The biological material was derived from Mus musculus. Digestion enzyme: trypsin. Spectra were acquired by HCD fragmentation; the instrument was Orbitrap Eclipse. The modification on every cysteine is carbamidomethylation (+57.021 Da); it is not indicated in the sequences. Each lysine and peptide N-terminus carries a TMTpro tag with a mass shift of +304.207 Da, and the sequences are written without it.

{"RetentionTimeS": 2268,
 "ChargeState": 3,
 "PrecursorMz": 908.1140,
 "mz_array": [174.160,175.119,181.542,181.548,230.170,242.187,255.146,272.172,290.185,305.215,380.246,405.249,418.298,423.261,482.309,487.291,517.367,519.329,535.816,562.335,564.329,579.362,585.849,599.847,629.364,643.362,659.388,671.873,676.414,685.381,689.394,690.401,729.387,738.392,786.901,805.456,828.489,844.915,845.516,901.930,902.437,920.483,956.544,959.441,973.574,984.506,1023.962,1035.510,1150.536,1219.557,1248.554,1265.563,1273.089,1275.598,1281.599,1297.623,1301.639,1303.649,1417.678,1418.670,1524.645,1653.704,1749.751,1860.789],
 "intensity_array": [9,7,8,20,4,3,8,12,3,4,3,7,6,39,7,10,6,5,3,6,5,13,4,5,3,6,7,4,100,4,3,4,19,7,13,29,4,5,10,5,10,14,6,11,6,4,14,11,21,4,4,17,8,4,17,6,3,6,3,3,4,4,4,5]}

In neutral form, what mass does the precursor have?
2721.320 Da, i.e. (m/z − 1.00728) × 3.

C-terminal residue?
R, arginine.

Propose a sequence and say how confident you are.
IVRGDQPGASGDN[Deamidated]DDDEPPPLPR
Chance of being right: 99%

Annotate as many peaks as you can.
y6 at 676.414, b5++ at 423.261, y7 at 805.456, y10 at 1150.536, b12++ at 729.387, y11 at 1265.563, y8 at 920.483, b17++ at 1023.962, y5 at 579.362, b13++ at 786.901, y2 at 272.172, y9 at 1035.510, b16++ at 959.441, b5 at 845.516, p-NH3+++ at 902.437, b6++ at 487.291, y2-NH3 at 255.146, y4 at 482.309, internal-PPPL at 405.249, y1 at 175.119, y6-NH3 at 659.388, y5-NH3 at 562.335, b6-NH3 at 956.544, b1 at 418.298, b10++ at 643.362, b6 at 973.574, b2 at 517.367, y18-NH3 at 1860.789, b8++ at 564.329, b9++ at 599.847, b15++ at 901.930, b5-NH3 at 828.489, cleaved tag at 305.215, y14 at 1524.645, b11++ at 671.873, y17 at 1749.751, y5++ at 290.185, b7++ at 535.816

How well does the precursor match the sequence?
Expected m/z 908.1128; deviation +1.3 ppm.

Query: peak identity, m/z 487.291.
At m/z 487.291 the ion is b6++, which denotes the first 6 residues (IVRGDQ), charge 2+.

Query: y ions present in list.
y1, y2, y4, y5, y6, y7, y8, y9, y10, y11, y14 and y17.